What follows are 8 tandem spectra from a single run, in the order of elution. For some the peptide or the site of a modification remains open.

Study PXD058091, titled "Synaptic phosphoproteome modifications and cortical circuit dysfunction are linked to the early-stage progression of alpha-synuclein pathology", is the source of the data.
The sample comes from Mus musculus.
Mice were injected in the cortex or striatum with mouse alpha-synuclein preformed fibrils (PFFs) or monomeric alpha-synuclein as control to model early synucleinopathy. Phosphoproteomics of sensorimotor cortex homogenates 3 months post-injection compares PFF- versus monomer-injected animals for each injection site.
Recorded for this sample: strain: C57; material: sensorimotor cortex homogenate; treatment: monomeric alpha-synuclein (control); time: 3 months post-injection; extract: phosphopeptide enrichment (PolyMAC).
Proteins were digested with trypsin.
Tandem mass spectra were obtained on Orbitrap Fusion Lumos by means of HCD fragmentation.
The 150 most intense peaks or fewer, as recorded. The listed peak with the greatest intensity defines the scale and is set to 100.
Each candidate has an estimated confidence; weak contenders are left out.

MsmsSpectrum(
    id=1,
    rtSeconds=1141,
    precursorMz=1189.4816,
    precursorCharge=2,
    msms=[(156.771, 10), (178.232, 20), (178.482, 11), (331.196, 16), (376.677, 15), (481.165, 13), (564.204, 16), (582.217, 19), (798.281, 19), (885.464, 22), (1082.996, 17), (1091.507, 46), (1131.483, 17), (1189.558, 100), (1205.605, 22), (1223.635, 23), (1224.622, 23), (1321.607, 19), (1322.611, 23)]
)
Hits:
1. EGDGS[Phospho]ATTDAAPATS[Phospho]PKAEEPSK selected as M+1 | 25%
2. EGDGSAT[Phospho]TDAAPATS[Phospho]PKAEEPSK selected as M+1 | 15%
3. EGDGSATT[Phospho]DAAPATS[Phospho]PKAEEPSK selected as M+1 | 15%
4. none of these | 45%
Positional isomers that this scan does not fully resolve.
What each peak is, taking the likeliest candidate:
- 331.196: y3
- 885.464: y8
- 1223.635: y12-H3PO4
- 1321.607: y12
- 1322.611: y12 isotope

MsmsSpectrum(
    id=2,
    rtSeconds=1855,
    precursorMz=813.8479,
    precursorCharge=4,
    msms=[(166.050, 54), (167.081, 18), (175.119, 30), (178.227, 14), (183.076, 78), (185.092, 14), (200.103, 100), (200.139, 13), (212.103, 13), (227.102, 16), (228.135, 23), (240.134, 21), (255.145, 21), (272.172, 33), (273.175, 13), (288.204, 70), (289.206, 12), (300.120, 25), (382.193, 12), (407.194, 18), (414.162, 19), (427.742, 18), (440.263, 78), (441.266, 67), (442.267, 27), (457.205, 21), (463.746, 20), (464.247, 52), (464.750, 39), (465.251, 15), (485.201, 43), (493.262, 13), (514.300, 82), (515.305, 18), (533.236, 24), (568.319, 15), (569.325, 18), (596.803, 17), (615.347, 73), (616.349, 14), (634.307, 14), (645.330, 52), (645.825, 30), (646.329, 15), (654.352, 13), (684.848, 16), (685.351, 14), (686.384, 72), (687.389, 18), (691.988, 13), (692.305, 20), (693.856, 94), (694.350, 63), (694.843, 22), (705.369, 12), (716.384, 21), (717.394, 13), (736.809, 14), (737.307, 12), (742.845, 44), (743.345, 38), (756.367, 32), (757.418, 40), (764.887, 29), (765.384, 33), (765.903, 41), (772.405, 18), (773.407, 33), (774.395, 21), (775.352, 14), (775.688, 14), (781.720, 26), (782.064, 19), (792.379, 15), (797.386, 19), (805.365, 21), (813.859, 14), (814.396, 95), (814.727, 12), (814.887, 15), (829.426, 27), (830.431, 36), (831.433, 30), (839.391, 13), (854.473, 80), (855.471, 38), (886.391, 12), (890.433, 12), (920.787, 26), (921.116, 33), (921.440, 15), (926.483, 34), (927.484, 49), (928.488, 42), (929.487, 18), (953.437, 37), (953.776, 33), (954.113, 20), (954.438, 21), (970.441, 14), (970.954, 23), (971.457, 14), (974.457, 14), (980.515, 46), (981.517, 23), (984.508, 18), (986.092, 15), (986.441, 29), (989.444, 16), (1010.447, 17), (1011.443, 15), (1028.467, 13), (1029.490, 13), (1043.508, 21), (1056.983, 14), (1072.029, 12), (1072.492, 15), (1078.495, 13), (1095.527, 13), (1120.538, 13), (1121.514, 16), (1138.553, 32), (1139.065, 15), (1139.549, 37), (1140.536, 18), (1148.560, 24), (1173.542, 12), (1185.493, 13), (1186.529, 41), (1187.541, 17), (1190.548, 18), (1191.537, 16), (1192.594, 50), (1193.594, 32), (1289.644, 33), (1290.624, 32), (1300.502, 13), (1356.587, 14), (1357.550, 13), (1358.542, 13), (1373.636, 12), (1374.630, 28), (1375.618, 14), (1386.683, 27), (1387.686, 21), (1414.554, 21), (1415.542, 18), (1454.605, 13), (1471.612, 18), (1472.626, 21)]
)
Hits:
1. AQPS[Phospho]DNAPEKGNKS[Phospho]PSPPPDGS[Phospho]PAATPEIR | 30%
2. AQPS[Phospho]DNAPEKGNKSPS[Phospho]PPPDGS[Phospho]PAATPEIR | 20%
3. AQPSDNAPEKGNKS[Phospho]PS[Phospho]PPPDGS[Phospho]PAATPEIR | 10%
4. none of these | 40%
Positional isomers that this scan does not fully resolve.
What each peak is, taking the likeliest candidate:
- 175.119: y1
- 183.076: b2-NH3
- 200.103: b2
- 240.134: internal-PAA
- 288.204: y2
- 289.206: y2 isotope
- 407.194: internal-PPPD
- 427.742: y8^2+
- 514.300: y4
- 515.305: y4 isotope
- 596.803: y12-H3PO4^2+
- 615.347: y5
- 616.349: y5 isotope
- 645.330: y13-H3PO4^2+
- 686.384: y6
- 687.389: y6 isotope
- 693.856: y14-H3PO4^2+
- 742.845: y14^2+
- 743.345: y14^2+ isotope
- 757.418: y7
- 854.473: y8
- 855.471: y8 isotope
- 980.515: y10-H3PO4
- 981.517: y10-H3PO4 isotope
- 1078.495: y10
- 1191.537: b12-H3PO4
- 1192.594: y12-H3PO4
- 1193.594: y12-H3PO4 isotope
- 1289.644: y13-H3PO4

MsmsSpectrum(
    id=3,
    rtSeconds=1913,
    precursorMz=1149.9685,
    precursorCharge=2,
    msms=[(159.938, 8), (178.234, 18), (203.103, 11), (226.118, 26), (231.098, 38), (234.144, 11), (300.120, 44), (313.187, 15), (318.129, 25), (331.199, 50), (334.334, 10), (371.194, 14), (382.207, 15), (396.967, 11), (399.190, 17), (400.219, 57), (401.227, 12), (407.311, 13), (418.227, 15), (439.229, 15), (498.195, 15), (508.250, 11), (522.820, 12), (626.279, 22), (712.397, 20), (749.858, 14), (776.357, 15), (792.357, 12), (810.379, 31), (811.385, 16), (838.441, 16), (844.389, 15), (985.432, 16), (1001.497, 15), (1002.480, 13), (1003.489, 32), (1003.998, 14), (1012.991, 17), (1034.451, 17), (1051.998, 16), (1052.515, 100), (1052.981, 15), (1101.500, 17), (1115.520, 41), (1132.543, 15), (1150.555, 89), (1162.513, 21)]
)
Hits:
1. TESVTSGPLS[Phospho]PEGS[Phospho]PSKS[Phospho]PSK | 65%
2. TESVTS[Phospho]GPLSPEGS[Phospho]PSKS[Phospho]PSK | 10%
3. TESVT[Phospho]SGPLSPEGS[Phospho]PSKS[Phospho]PSK | 10%
4. none of these | 15%
Positional isomers that this scan does not fully resolve.
Organism: Mus musculus
What each peak is, taking the likeliest candidate:
- 203.103: a2
- 231.098: b2
- 234.144: y2
- 300.120: b3-H2O
- 313.187: y3-H2O
- 318.129: b3
- 331.199: y3
- 399.190: b4-H2O
- 400.219: y4-H3PO4
- 498.195: y4
- 712.397: y7-H3PO4
- 792.357: y7-H2O
- 810.379: y7
- 811.385: y7 isotope
- 1162.513: y11-H3PO4

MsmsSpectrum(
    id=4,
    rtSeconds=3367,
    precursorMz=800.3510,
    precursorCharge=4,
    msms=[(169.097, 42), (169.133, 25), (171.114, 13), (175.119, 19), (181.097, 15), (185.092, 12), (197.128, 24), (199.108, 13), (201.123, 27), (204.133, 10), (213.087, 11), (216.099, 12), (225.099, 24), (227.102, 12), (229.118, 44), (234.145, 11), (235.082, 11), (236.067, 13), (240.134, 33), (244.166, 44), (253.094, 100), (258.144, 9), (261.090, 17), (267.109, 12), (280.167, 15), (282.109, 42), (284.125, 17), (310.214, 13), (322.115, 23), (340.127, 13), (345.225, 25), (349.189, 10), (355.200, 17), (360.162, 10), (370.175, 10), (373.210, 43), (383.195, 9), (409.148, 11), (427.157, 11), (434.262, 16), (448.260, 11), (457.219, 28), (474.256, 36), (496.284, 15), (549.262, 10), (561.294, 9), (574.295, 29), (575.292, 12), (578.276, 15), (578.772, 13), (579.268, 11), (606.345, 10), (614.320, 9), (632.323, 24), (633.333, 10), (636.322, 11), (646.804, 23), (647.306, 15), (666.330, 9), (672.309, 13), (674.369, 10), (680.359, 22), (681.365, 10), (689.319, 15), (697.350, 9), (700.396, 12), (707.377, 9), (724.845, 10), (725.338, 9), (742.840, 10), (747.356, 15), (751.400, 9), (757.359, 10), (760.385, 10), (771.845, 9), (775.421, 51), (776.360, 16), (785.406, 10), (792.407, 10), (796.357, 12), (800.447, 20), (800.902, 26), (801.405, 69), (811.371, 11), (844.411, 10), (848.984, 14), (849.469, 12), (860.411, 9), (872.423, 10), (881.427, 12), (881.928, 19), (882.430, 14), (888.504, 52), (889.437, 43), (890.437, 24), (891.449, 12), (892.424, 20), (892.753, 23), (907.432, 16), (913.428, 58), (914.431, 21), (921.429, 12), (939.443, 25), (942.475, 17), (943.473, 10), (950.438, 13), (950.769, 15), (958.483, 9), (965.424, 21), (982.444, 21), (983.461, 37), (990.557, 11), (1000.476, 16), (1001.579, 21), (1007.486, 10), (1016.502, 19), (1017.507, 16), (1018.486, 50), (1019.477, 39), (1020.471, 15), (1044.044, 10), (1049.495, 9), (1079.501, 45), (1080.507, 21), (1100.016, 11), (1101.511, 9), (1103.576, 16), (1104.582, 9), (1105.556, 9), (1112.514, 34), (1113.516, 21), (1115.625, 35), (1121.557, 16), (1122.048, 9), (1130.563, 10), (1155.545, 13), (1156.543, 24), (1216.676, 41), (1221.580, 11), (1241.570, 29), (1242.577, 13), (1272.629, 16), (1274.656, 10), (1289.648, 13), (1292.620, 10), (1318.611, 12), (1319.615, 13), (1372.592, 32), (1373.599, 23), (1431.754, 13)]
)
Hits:
1. DHSSPFYS[Phospho]PSHNGLLADHHESLDNDVAR selected as M+1 | 60%
2. DHSSPFY[Phospho]SPSHNGLLADHHESLDNDVAR selected as M+1 | 10%
3. DHSS[Phospho]PFYSPSHNGLLADHHESLDNDVAR selected as M+1 | 5%
4. none of these | 25%
Positional isomers that this scan does not fully resolve.
What each peak is, taking the likeliest candidate:
- 175.119: y1
- 225.099: a2
- 235.082: b2-H2O
- 253.094: b2
- 322.115: b3-H2O
- 340.127: b3
- 345.225: y3
- 409.148: b4-H2O
- 427.157: b4
- 574.295: y5
- 578.276: y10^2+
- 578.772: y10^2+ isotope
- 646.804: y11^2+
- 647.306: y11^2+ isotope
- 672.309: y6-NH3
- 689.319: y6
- 811.371: b15-H3PO4^2+
- 844.411: y15-NH3^2+
- 872.423: y8-NH3
- 881.427: y16^2+
- 881.928: y16^2+ isotope
- 882.430: y16^2+ 2nd isotope
- 889.437: y8
- 890.437: y8 isotope
- 982.444: y26^3+
- 1000.476: y9-H2O
- 1018.486: y9
- 1155.545: y10
- 1156.543: y10 isotope
- 1292.620: y11

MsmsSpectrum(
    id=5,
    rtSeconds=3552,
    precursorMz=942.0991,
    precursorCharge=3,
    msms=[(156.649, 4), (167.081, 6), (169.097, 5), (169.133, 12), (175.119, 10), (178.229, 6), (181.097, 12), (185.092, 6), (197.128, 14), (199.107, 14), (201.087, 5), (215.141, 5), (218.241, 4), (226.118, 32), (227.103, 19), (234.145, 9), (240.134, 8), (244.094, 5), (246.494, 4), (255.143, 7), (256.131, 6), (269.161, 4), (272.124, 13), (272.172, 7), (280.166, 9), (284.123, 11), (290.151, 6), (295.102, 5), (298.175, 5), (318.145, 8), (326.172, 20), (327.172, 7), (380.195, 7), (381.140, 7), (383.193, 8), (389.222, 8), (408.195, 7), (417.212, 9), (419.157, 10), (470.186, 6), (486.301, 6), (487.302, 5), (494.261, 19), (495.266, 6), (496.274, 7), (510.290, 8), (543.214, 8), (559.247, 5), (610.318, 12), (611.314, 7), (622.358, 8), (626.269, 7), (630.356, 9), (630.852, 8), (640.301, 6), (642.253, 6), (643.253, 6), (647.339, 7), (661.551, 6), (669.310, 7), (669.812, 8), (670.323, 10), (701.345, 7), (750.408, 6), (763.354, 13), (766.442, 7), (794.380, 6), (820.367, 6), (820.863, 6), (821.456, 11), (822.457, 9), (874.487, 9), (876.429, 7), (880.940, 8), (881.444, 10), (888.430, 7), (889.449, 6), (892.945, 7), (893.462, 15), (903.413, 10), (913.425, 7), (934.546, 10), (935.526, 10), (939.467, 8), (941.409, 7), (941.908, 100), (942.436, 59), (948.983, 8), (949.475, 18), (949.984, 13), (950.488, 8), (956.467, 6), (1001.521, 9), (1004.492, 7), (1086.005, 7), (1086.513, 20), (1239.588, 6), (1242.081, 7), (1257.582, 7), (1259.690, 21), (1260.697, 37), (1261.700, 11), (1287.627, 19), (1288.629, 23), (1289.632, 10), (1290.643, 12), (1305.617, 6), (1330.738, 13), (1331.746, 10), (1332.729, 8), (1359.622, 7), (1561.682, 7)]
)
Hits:
1. GDVM[Oxidation]STAC[Carbamidomethyl]GTPGY[Phospho]VAPEVLAQKPYSK selected as M+2 | 35%
2. GDVM[Oxidation]STAC[Carbamidomethyl]GT[Phospho]PGYVAPEVLAQKPYSK selected as M+2 | 30%
3. GDVM[Oxidation]ST[Phospho]AC[Carbamidomethyl]GTPGYVAPEVLAQKPYSK selected as M+2 | 10%
4. GDVM[Oxidation]S[Phospho]TAC[Carbamidomethyl]GTPGYVAPEVLAQKPYSK selected as M+2 | 10%
Positional isomers that this scan does not fully resolve.
Organism: Mus musculus
What each peak is, taking the likeliest candidate:
- 199.107: y3^2+
- 234.145: y2
- 272.124: b3
- 419.157: b4
- 494.261: y4
- 495.266: y4 isotope
- 622.358: y5
- 630.356: y11^2+
- 630.852: y11^2+ isotope
- 750.408: y6
- 821.456: y7
- 822.457: y7 isotope
- 934.546: y8
- 1259.690: y11
- 1260.697: y11 isotope
- 1261.700: y11 2nd isotope
- 1330.738: y12
- 1331.746: y12 isotope

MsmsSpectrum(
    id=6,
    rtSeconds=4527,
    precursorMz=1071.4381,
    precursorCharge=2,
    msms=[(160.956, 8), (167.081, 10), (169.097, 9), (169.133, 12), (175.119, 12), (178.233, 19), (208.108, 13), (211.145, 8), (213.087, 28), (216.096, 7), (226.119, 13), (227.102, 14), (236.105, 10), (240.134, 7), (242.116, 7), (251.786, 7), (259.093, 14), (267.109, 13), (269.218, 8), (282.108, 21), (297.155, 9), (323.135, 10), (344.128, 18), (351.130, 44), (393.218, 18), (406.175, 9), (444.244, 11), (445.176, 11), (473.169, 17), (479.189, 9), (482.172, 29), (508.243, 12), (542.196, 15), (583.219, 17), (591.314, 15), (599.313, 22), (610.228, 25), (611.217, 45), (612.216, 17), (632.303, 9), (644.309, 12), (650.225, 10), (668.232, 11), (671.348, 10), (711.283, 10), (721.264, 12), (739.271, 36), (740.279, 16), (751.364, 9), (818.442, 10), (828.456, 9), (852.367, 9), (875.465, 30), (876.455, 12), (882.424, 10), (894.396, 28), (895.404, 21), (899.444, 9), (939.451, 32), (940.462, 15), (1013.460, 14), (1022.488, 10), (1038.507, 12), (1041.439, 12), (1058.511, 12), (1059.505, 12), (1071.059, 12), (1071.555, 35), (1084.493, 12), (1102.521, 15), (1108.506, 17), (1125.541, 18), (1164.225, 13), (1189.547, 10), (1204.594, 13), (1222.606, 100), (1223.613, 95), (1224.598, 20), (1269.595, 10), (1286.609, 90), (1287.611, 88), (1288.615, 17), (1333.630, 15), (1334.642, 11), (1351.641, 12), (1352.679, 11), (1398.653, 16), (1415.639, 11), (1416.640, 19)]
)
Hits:
1. GASS[Phospho]PDMEPSYGGGLFDM[Oxidation]VK selected as M+1 | 85%
2. none of these | 15%
Elemental formula: C88H134N21O35PS2
Backbone bonds with an ion: 9 of 19
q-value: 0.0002
Organism: Mus musculus
Stretches of unproven order: G1-S3, S4-M7, G13-F16, M18-K20
What each peak is:
- 216.096: b3
- 393.218: y3
- 444.244: y4-CH4SO
- 508.243: y4
- 751.364: y6-NH3
- 882.424: y8
- 939.451: y9
- 940.462: y9 isotope
- 1084.493: y10-H2O
- 1102.521: y10
- 1125.541: y11-CH4SO
- 1189.547: y11
- 1222.606: y12-CH4SO
- 1223.613: y12-CH4SO isotope
- 1269.595: y12-NH3
- 1286.609: y12
- 1287.611: y12 isotope
- 1288.615: y12 2nd isotope
- 1351.641: y13-CH4SO
- 1415.639: y13
- 1416.640: y13 isotope

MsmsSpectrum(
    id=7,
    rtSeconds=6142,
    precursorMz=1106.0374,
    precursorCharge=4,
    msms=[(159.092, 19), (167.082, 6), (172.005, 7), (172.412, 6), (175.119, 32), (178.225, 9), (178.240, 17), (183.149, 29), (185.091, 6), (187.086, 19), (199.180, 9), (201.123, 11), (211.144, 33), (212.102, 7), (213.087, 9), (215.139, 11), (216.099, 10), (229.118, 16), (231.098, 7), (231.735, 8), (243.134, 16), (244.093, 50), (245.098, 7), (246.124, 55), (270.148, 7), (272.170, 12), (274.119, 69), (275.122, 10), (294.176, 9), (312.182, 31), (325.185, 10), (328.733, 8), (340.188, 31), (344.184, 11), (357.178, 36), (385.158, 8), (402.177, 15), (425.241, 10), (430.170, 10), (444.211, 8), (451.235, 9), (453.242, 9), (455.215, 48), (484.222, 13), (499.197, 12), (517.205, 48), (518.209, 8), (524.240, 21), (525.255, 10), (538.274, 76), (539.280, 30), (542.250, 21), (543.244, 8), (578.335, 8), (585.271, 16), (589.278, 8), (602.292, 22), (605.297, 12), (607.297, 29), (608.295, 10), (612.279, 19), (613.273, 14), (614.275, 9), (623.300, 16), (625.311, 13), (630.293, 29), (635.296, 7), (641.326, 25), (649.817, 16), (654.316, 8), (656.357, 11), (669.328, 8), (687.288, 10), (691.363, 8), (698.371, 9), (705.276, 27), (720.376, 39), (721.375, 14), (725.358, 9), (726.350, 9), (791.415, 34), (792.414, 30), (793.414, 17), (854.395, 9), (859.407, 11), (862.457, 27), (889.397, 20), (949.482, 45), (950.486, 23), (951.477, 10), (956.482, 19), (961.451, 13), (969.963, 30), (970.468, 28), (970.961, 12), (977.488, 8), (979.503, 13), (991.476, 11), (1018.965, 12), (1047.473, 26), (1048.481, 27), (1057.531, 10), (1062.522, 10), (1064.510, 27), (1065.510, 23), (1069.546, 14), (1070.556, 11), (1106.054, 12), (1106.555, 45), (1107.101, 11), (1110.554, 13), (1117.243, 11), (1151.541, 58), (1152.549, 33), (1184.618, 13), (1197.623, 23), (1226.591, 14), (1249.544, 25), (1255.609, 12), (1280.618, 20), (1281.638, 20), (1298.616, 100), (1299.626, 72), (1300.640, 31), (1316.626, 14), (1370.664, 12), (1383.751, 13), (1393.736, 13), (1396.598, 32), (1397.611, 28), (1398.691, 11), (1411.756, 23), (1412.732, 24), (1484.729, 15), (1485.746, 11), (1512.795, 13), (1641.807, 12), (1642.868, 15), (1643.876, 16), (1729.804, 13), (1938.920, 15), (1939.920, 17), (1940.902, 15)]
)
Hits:
1. SWQDLIETPLTSSGLHYLQTLPLEDSVFSDSAAIS[Phospho]PEHR selected as M+1 | 98%
Elemental formula: C193H296N49O68P
Backbone bonds with an ion: 14 of 38
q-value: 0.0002
Organism: Mus musculus
Stretches of unproven order: S1-W2, E7-L21, P22-V27, S29-D30, S31-A32, A33-I34, P36-E37
What each peak is:
- 159.092: imm(W)
- 175.119: y1
- 183.149: internal-PL-CO
- 201.123: internal-DL-CO
- 211.144: internal-PL
- 213.087: internal-ET-H2O
- 215.139: internal-LT
- 216.099: internal-QD-CO
- 229.118: internal-DL
- 231.098: internal-ET
- 243.134: internal-IE
- 244.093: internal-QD
- 245.098: internal-QD isotope
- 246.124: a2
- 274.119: b2
- 275.122: b2 isotope
- 312.182: y2
- 340.188: internal-PLE
- 344.184: internal-IET
- 357.178: internal-QDL
- 385.158: b3-NH3
- 402.177: b3
- 455.215: internal-PLED
- 499.197: b4-H2O
- 517.205: b4
- 518.209: b4 isotope
- 524.240: y9^2+
- 538.274: y4
- 539.280: y4 isotope
- 542.250: internal-PLEDS
- 602.292: a5
- 607.297: y5-H3PO4
- 608.295: y5-H3PO4 isotope
- 612.279: b5-H2O
- 613.273: b5-NH3
- 614.275: b5-NH3 isotope
- 630.293: b5
- 649.817: y12-H3PO4^2+
- 705.276: y5
- 720.376: y6-H3PO4
- 721.375: y6-H3PO4 isotope
- 725.358: b6-H2O
- 726.350: b6-NH3
- 791.415: y7-H3PO4
- 792.414: y7-H3PO4 isotope
- 793.414: y7-H3PO4 2nd isotope
- 854.395: b7-H2O
- 862.457: y8-H3PO4
- 889.397: y7
- 949.482: y9-H3PO4
- 950.486: y9-H3PO4 isotope
- 956.482: b17-NH3^2+
- 969.963: y18-H3PO4^2+
- 970.468: y18-H3PO4^2+ isotope
- 970.961: y18-H3PO4^2+ 2nd isotope
- 1018.965: y18^2+
- 1047.473: y9
- 1048.481: y9 isotope
- 1064.510: y10-H3PO4
- 1065.510: y10-H3PO4 isotope
- 1151.541: y11-H3PO4
- 1152.549: y11-H3PO4 isotope
- 1197.623: y22-H3PO4^2+
- 1226.591: y33^3+
- 1249.544: y11
- 1298.616: y12-H3PO4
- 1299.626: y12-H3PO4 isotope
- 1300.640: y12-H3PO4 2nd isotope
- 1396.598: y12
- 1397.611: y12 isotope
- 1484.729: y14-H3PO4
- 1512.795: b27^2+
- 1938.920: y18-H3PO4
- 1939.920: y18-H3PO4 isotope

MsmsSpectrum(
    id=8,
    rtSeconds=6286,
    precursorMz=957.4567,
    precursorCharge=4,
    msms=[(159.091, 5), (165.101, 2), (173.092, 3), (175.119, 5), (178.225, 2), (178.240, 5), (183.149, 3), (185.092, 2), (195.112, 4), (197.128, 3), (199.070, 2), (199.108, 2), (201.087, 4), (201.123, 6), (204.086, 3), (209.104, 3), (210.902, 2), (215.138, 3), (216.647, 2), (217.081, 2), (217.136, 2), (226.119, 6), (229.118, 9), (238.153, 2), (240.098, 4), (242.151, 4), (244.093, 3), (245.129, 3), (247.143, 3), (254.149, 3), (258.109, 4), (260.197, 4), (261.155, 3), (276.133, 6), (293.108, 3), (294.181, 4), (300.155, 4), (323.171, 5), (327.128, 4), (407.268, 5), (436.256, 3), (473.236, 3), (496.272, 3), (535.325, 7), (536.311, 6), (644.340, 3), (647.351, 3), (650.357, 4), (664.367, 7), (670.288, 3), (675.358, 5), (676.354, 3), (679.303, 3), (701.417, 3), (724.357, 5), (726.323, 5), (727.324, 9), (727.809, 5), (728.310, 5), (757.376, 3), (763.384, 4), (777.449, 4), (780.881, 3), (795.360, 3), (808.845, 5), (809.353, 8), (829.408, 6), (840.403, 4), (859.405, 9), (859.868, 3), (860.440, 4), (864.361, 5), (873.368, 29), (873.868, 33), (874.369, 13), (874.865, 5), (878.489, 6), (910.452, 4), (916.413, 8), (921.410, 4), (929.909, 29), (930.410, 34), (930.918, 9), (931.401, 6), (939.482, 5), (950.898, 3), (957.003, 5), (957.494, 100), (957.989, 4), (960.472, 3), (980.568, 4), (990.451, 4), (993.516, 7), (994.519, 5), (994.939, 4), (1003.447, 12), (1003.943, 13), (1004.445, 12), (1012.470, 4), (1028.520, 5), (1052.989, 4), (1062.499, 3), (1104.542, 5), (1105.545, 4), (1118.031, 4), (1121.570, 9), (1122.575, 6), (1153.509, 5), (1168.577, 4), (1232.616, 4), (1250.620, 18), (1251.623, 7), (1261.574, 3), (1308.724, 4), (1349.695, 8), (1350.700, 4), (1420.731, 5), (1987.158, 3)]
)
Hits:
1. ATPPQIVN[Deamidated]GNHYC[Carbamidomethyl]GDYELFVEAVEQDTLQEFLK selected as M+1 | 70%
2. ATPPQIVNGN[Deamidated]HYC[Carbamidomethyl]GDYELFVEAVEQDTLQEFLK selected as M+1 | 10%
3. none of these | 20%
Organism: Mus musculus
What each peak is, taking the likeliest candidate:
- 173.092: b2
- 242.151: a3
- 260.197: y2
- 300.155: internal-VEA
- 323.171: internal-PPQ
- 407.268: y3
- 436.256: internal-PPQI
- 535.325: internal-PPQIV
- 536.311: y4
- 647.351: y5-NH3
- 664.367: y5
- 675.358: y11^2+
- 727.324: b13^2+
- 777.449: y6
- 878.489: y7
- 950.898: b17-NH3^2+
- 993.516: b10
- 994.519: b10 isotope
- 1104.542: y9-NH3
- 1105.545: y9-NH3 isotope
- 1121.570: y9
- 1122.575: y9 isotope
- 1232.616: y10-H2O
- 1250.620: y10
- 1251.623: y10 isotope
- 1349.695: y11
- 1350.700: y11 isotope
- 1420.731: y12